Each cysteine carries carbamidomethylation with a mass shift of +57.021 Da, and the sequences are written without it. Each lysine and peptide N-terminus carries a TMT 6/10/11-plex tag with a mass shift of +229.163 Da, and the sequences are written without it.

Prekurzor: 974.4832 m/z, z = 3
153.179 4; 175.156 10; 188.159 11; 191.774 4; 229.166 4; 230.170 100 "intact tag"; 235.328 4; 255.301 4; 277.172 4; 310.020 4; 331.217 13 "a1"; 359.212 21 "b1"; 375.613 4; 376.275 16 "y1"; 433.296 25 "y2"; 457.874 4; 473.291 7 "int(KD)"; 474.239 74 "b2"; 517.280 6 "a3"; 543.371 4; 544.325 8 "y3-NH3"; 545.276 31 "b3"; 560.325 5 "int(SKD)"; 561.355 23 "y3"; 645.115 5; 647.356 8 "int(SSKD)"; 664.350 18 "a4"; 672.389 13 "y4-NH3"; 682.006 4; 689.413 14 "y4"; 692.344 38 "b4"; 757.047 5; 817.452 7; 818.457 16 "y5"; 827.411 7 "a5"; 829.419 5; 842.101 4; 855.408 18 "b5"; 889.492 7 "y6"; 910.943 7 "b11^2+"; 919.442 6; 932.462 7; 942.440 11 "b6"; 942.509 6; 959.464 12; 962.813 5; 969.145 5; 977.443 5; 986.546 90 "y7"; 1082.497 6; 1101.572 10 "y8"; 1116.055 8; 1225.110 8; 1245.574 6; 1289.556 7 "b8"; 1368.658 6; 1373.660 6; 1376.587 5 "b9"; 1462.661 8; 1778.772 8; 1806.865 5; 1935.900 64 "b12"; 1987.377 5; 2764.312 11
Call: EDAFYSW[Dioxidation]ESSKDPAEQQGK
How sure: fairly high
Chemical formula: C120[13C]12H196N27[15N]3O44
Bond coverage: 16 of 18
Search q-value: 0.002
Source protein: Eukaryotic translation initiation factor 4 gamma 1 (Eif4g1, Q6NZJ6)
Protein positions: 1557-1575
Organism: Mus musculus
Precursor neutral mass: 2920.428 Da

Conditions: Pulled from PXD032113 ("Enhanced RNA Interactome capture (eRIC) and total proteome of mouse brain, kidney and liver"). The sample was taken from Mus musculus. Conditions of this sample: strain: C57BL/6J; genotype: wild type. The protease used was trypsin. Instrument of acquisition: Orbitrap Fusion Lumos.